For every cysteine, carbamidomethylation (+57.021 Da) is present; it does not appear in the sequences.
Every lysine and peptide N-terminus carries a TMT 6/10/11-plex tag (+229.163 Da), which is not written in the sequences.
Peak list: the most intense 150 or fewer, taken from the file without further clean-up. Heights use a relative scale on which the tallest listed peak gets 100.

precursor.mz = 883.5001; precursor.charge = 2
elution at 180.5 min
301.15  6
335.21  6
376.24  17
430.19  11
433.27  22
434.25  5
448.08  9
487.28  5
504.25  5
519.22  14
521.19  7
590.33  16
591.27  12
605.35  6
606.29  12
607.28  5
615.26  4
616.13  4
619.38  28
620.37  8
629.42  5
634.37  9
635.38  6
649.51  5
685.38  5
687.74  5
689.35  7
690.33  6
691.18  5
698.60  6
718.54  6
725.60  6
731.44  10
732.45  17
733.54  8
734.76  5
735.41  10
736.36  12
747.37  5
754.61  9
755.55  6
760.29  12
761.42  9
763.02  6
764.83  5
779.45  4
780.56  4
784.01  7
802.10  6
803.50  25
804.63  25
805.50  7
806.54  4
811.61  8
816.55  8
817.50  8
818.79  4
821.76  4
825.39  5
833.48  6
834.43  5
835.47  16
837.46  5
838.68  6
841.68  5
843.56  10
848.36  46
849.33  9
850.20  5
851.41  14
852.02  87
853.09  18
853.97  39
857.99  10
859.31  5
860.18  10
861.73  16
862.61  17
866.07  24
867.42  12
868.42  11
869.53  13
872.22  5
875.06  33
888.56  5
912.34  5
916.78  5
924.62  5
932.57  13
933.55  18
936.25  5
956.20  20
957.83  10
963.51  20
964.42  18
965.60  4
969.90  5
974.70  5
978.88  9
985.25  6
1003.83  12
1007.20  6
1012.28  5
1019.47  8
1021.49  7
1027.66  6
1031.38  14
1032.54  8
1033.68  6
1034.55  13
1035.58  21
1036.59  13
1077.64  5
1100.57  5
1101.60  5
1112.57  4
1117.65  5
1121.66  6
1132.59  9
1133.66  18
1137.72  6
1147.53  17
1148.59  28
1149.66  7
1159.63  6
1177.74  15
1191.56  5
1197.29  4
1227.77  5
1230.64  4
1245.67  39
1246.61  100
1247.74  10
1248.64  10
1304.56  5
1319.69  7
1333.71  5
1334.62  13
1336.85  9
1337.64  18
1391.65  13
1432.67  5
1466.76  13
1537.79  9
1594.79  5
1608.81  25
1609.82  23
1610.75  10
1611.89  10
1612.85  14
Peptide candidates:
* AEGFTVEALWGK (90%)
Modified residues: only the fixed ones
Molecular formula: C77[13C]8H130N16[15N]2O22
Precursor mass error: +2.3 ppm
Bond coverage: 11 of 11
Organism: Homo sapiens
Order not shown by the fragments: none
Assignments:
- 619.38: y3
- 803.50: y5
- 433.27: y2
- 963.51: b7
- 1147.53: b9
- 732.45: y4
- 376.24: y1
- 1034.55: b8
- 932.57: y6
- 606.29: a4
- 430.19: b2
- 735.41: b5
- 1336.85: y10
- 634.37: b4
- 1132.59: y8
- 620.37: y3 13C
- 1319.69: y10-NH3
- 301.15: b1
- 434.25: y2 13C
- 487.28: b3
- 1333.71: b10

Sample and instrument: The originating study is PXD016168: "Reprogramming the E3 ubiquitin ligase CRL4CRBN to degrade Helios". Species: Homo sapiens. Conditions of this sample: run type: fraction series; strain: Jurkat; material: cells; health: T-cell acute lymphoblastic leukemia cell line; time: 4 hours; tmt channels: vehicle (DMSO) x3, ALV1 1 µM, ALV2 1 µM; fraction: 2. Proteins were cut into peptides with trypsin. Peptides were fragmented with CID and the spectra were recorded on Orbitrap Fusion Lumos. Fragment tolerance: 0.5 m/z.